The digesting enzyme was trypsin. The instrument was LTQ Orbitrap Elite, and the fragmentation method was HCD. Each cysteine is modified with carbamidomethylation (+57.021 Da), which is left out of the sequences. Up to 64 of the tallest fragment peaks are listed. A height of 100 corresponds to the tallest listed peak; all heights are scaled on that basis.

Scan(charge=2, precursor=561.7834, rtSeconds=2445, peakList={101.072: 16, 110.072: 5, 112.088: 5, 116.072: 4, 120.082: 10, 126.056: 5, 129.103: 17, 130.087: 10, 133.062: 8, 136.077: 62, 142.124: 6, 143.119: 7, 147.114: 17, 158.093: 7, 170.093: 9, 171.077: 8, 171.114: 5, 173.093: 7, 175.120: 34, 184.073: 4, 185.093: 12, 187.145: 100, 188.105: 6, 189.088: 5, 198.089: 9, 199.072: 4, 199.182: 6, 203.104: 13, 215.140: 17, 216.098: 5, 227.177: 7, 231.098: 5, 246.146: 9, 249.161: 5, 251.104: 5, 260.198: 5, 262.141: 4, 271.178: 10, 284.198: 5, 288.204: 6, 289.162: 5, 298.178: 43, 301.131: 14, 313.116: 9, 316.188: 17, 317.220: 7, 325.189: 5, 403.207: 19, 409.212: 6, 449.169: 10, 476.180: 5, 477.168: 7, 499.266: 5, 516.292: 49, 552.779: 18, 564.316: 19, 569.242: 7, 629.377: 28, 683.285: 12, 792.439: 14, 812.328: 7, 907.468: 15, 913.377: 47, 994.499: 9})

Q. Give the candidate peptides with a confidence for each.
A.
#1 QSDYIINNR (confidence 0.99)

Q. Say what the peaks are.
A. 101.072 = a1+ | 112.088 = immonium R-NH3 | 136.077 = immonium Y | 158.093 = y1-NH3+ | 175.120 = y1+ | 188.105 = a2+ | 198.089 = b2-H2O+ | 199.072 = b2-NH3+ | 216.098 = b2+ | 289.162 = y2+ | 313.116 = b3-H2O+ | 403.207 = y3+ | 476.180 = b4-H2O+ | 477.168 = b4-NH3+ | 499.266 = y4-NH3+ | 516.292 = y4+ | 552.779 = p-H2O++ | 629.377 = y5+ | 792.439 = y6+ | 907.468 = y7+ | 994.499 = y8+

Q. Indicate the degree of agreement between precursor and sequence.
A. The calculated m/z is 561.7805, so the error is +5.1 ppm.

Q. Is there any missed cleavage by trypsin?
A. It has none.